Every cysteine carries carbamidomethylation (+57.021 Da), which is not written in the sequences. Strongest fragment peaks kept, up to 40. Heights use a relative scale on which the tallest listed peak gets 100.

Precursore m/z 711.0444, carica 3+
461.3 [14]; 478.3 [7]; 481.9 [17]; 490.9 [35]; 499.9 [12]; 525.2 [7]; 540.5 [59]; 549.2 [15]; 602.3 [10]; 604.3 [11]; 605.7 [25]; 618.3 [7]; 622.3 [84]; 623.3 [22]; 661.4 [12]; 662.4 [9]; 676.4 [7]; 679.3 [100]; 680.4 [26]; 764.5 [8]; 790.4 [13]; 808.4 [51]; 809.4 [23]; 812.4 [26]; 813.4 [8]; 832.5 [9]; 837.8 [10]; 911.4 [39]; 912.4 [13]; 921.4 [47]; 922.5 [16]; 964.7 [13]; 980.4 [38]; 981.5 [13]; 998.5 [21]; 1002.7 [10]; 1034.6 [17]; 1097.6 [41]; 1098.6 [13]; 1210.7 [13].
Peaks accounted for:
  525.2 y_5
  622.3 y_6
  679.3 y_7
  808.4 y_8
  921.4 y_9
  461.3 y_9++
  1034.6 y_10
  478.3 y_14+++
  602.3 b_5
  812.4 b_7
  911.4 b_8
  998.5 b_9
  499.9 b_9++
  1097.6 b_10
  549.2 b_10++
  1210.7 b_11
  605.7 b_11++
  964.7 b_18++
  604.3 y_6-H2O
  661.4 y_7-H2O
  790.4 y_8-H2O
  980.4 b_9-H2O
  540.5 b_10-H2O++
  623.3 y_6 M+1
  680.4 y_7 M+1
  809.4 y_8 M+1
  813.4 b_7 M+1
  912.4 b_8 M+1
  922.5 y_9 M+1
  1098.6 b_10 M+1
Proposed sequence: (+27.99)-NSDRTPLVSVLLEGPPHSGK
ID confidence: 0.85
Alternative assignments: none in contention
Mods: formylation on the N-terminus; Share of listed intensity explained: 86%; Bonds covered: 12 of 19; Order not fixed by the main ion series: N1-T5, P16-S18, G19-K20

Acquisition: Organisms in this study: Mus musculus and Rattus norvegicus. Sample details: material: brain membrane fraction; treatment: affinity purification with anti-NRX1A; method: Orbitrap Elite, CID top10. Cleaved with trypsin. Fragment tolerance: 0.5 m/z.